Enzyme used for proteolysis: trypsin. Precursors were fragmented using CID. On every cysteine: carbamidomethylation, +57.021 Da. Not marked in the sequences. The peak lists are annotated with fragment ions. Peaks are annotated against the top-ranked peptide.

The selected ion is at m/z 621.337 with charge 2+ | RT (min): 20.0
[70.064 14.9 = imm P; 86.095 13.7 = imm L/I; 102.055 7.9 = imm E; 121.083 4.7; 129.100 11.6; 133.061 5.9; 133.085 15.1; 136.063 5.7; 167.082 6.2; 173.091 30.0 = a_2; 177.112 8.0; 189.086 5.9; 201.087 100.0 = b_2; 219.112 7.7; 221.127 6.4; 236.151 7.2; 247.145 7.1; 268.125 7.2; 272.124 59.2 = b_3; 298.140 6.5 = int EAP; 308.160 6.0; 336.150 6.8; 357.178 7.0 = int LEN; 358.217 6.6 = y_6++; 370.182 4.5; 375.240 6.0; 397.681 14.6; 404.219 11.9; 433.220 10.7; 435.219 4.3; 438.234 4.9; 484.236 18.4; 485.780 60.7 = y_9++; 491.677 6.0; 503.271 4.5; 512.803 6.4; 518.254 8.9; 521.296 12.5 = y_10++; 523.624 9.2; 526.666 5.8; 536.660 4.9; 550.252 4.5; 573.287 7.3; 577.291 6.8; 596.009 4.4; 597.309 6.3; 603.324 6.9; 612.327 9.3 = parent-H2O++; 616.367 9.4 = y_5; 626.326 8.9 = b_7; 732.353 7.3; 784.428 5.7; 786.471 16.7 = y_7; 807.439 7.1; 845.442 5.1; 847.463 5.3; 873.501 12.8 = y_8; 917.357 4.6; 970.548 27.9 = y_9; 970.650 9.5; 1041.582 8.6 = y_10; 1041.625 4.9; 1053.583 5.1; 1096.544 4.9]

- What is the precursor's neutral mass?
  The value is 1240.659 Da, the product of (m/z − 1.00728) and 2.

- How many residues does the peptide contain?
  Peptide length = 12 residues.

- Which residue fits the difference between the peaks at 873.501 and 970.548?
  Gap 97.047: proline (P), residue mass 97.053.

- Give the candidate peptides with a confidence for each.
  - AEAPSAVLENLK, very high, 99%